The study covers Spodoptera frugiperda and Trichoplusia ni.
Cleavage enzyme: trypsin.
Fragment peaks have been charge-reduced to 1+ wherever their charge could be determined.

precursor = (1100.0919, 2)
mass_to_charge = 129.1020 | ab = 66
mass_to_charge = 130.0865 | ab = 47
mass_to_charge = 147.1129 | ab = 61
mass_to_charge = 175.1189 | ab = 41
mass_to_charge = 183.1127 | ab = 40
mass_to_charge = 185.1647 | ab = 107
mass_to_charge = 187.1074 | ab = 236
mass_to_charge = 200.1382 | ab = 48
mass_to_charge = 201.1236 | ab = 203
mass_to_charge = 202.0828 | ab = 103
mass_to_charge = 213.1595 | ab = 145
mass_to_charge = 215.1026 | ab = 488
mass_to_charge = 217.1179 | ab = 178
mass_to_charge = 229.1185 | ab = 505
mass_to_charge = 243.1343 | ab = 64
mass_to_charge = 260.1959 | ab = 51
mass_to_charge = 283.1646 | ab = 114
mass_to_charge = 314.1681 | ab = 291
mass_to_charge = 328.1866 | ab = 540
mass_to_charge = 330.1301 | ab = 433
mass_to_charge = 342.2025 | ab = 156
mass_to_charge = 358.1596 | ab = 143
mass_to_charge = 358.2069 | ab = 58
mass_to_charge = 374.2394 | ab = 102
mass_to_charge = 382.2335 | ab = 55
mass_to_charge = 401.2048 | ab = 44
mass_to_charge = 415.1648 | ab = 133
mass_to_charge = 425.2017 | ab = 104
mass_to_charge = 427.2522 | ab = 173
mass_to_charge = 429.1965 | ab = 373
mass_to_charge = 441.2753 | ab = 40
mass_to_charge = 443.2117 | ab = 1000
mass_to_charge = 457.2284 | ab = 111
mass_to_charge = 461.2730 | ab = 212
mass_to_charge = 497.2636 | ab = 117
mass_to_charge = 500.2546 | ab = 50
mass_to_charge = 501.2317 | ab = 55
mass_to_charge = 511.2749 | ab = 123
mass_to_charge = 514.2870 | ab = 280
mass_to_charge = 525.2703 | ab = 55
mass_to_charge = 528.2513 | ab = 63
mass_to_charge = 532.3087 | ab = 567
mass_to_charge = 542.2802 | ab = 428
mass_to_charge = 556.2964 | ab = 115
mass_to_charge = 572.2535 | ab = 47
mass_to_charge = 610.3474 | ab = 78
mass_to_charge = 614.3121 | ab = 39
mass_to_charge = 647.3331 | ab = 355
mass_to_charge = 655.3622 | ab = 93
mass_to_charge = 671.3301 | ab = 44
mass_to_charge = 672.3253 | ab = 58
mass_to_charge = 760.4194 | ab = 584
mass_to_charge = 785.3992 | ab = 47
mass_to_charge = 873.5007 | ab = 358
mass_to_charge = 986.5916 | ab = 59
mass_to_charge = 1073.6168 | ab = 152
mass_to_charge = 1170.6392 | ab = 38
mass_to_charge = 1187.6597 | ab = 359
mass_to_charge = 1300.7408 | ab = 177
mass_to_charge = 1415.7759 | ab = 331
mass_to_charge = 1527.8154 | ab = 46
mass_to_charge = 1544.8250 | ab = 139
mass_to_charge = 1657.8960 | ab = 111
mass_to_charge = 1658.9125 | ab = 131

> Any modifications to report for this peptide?
No, there is none to report.

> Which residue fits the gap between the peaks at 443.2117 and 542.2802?
The separation is 99.0685, consistent with valine (V) at residue mass 99.0684.

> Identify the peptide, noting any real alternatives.
LDVDVLEDINSLILDASNLK
Estimated confidence: very strong, 99%

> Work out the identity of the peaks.
443.2117 → b4
760.4194 → y7
532.3087 → y5
328.1866 → b3
229.1185 → b2
215.1026 → DV internal
330.1301 → DVD internal
542.2802 → b5
429.1965 → DVDV internal
1187.6597 → y11
873.5007 → y8
647.3331 → y6
1415.7759 → y13
314.1681 → VDV internal
514.2870 → a5
187.1074 → DV-CO internal
461.2730 → y4
201.1236 → a2
1300.7408 → y12
427.2522 → VDVL internal
342.2025 → VLE internal
1073.6168 → y10
213.1595 → VL internal
358.1596 → LED internal
1544.8250 → y14
1658.9125 → y15 iso1
1657.8960 → y15
457.2284 → DVLE internal
185.1647 → VL-CO internal
425.2017 → b4-H2O
202.0828 → NS internal
374.2394 → y3
655.3622 → b6
129.1020 → y1-H2O
243.1343 → LE internal
147.1129 → y1
986.5916 → y9
260.1959 → y2
130.0865 → y1-NH3
1170.6392 → y11-NH3